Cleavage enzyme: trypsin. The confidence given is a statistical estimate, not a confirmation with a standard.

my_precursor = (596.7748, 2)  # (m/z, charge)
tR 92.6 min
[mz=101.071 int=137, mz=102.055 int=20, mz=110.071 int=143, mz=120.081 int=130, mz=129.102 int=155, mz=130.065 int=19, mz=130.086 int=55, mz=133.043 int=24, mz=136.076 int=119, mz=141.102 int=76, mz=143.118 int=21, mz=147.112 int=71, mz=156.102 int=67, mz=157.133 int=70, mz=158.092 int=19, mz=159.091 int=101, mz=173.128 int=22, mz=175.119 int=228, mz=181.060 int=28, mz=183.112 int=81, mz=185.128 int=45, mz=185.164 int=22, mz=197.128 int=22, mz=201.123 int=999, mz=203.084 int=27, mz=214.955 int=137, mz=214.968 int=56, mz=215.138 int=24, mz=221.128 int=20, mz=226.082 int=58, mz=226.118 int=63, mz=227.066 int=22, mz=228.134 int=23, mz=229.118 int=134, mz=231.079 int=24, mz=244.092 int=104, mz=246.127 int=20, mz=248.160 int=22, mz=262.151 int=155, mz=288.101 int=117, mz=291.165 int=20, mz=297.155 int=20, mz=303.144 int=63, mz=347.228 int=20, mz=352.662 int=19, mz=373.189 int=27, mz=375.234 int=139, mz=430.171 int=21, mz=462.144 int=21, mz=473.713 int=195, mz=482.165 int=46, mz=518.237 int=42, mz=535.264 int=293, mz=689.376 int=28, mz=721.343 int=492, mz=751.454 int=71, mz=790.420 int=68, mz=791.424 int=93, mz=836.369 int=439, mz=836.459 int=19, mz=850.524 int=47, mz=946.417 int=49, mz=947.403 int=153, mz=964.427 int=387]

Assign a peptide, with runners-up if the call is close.
DIQDWC(+57.02)ISR
Reliability: high, 98%

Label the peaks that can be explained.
{"a2": 201.123, "y5": 721.343, "y6": 836.369, "y7": 964.427, "y4": 535.264, "y1": 175.119, "y7-18(2+)": 473.713, "y2": 262.151, "y7-17": 947.403, "y3": 375.234, "immonium Q": 101.071, "b2": 229.118, "QD internal": 244.092, "immonium W": 159.091, "y7-18": 946.417, "y4-17": 518.237, "immonium C(cam)": 133.043, "QDW internal": 430.171, "DWC(+57.02) internal": 462.144, "y1-17": 158.092, "y5-17(2+)": 352.662}

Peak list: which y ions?
y1, y2, y3, y4, y5, y6 and y7.

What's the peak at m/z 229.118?
What appears at m/z 229.118 is b2, namely the first 2 residues (DI), charge 1+.